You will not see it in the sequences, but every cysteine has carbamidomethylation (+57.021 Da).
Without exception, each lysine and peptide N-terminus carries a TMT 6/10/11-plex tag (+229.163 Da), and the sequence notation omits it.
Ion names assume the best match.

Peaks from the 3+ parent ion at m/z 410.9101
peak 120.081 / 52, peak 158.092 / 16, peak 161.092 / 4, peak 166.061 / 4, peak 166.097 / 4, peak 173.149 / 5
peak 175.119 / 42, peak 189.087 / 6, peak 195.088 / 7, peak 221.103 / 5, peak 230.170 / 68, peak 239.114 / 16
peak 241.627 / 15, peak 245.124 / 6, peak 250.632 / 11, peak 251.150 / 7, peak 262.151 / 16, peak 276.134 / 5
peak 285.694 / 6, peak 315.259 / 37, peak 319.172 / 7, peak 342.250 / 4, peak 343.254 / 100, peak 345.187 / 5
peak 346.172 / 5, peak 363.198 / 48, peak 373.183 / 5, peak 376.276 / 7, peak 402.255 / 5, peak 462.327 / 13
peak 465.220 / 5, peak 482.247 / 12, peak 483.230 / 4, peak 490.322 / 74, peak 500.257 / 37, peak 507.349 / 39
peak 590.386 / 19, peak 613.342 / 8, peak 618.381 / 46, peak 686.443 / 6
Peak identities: [(175.12, "y1 +R"), (262.15, "y2 +S"), (363.20, "y3 +T"), (500.26, "y4 +H"), (250.63, "y4²⁺"), (613.34, "y5 +I"), (343.25, "b1 +I"), (490.32, "b2 +F"), (618.38, "b3 +Q"), (158.09, "y1-NH3"), (245.12, "y2-NH3"), (345.19, "y3-H2O"), (346.17, "y3-NH3"), (482.25, "y4-H2O"), (483.23, "y4-NH3"), (241.63, "y4-H2O²⁺"), (315.26, "a1"), (462.33, "a2"), (590.39, "a3"), (161.09, "TS-CO internal"), (189.09, "TS internal"), (221.10, "HT-H2O internal"), (239.11, "HT internal"), (251.15, "IH internal"), (276.13, "FQ internal"), (120.08, "F immonium"), (230.17, "tag ion")]
Match: IFQIHTSR (0.99)
Modified residues: only the fixed ones
Theoretical neutral mass: 1229.7083 Da
Mass error: +0.1 ppm
Protein match: 26S proteasome regulatory subunit 4 (Psmc1, P62192)
Organism: Mus musculus
Observed mass: 1229.708 Da

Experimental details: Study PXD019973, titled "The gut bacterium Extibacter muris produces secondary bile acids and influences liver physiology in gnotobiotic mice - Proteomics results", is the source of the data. Organism(s): Mus musculus. Experimental condition: material: liver. Enzyme: trypsin. Source instrument: Q Exactive HF.